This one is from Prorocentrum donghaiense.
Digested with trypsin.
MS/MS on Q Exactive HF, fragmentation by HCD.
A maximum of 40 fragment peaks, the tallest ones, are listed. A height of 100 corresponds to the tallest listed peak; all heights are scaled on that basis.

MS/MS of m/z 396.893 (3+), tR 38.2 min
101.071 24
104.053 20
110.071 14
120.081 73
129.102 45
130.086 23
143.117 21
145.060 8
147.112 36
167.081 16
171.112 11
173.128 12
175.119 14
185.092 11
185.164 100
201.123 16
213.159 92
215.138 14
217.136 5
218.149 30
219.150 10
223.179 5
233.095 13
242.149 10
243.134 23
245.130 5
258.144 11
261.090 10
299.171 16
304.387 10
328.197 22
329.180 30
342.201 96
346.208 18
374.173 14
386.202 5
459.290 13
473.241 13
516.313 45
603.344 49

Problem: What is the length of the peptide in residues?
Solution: Number of residues: 11.

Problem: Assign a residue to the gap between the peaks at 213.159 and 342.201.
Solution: Gap of 129.042 observed, consistent with residue mass 129.043 for glutamate (E).

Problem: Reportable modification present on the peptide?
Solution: No reportable modification.

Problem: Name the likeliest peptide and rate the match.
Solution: {"VIEMLSGLQAK": 0.99}

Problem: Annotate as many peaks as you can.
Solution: 101.07 (imm Q), 104.05 (imm M), 129.10 (y1-H2O), 130.09 (y1-NH3), 143.12 (internal GL-CO), 145.06 (internal SG), 147.11 (y1), 171.11 (internal GL), 185.16 (a2), 201.12 (y2-NH3), 213.16 (b2), 215.14 (internal IE-CO), 217.14 (internal ML-CO), 218.15 (y2), 233.10 (internal EM-CO), 242.15 (internal LQ), 243.13 (internal IE), 245.13 (internal ML), 258.14 (internal LSG), 261.09 (internal EM), 299.17 (internal GLQ), 328.20 (y3-H2O), 329.18 (y3-NH3), 342.20 (b3), 346.21 (y3), 374.17 (internal IEM), 386.20 (internal SGLQ), 459.29 (y4), 473.24 (b4), 516.31 (y5), 603.34 (y6)

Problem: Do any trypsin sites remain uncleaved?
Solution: Zero missed sites.

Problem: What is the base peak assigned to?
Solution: What appears at m/z 185.164 is a2, namely the first 2 residues (VI), charge 1+, minus CO.